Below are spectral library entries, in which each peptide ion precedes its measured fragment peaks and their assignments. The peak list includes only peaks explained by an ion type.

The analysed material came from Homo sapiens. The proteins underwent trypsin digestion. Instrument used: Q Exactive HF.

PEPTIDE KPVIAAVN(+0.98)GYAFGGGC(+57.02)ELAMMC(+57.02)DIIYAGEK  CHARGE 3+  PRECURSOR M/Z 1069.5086
104.053	7	Imm-M
120.081	31	Imm-F
129.102	26	y1-H2O
130.087	7	y1-NH3
133.043	20	Imm-C(cam)
136.076	24	Imm-Y
147.113	18	y1
169.134	7	PV-CO internal
197.129	15	PV internal
218.058	10	GC(+57.02) internal
226.155	8	b2
258.145	7	y2-H2O
276.064	12	C(+57.02)D internal
290.080	19	C(+57.02)E internal
292.079	8	MC(+57.02) internal
310.212	13	PVI internal
325.224	12	b3
333.177	49	y3
347.101	8	GC(+57.02)E internal
381.249	11	PVIA internal
389.147	15	C(+57.02)DI internal
403.165	10	C(+57.02)EL internal
404.120	6	GGC(+57.02)E internal
404.214	62	y4
407.105	13	MC(+57.02)D internal
407.158	9	N(+0.98)GYA internal
438.307	18	b4
452.287	13	PVIAA internal
502.232	7	C(+57.02)DII internal
509.347	17	b5
520.193	10	MC(+57.02)DI internal
538.145	9	MMC(+57.02)D internal
551.356	7	PVIAAV internal
567.278	100	y5
580.382	26	b6
679.451	45	b7
680.356	40	y6
793.448	22	y7
794.473	19	b8
846.905	11	b17++
851.499	10	b9
908.473	22	y8
1014.558	19	b10
1085.606	35	b11
1199.545	61	y10
1232.673	24	b12
1289.688	11	b13
1330.586	49	y11
1346.705	7	b14
1401.621	45	y12
Assignment confidence: 99%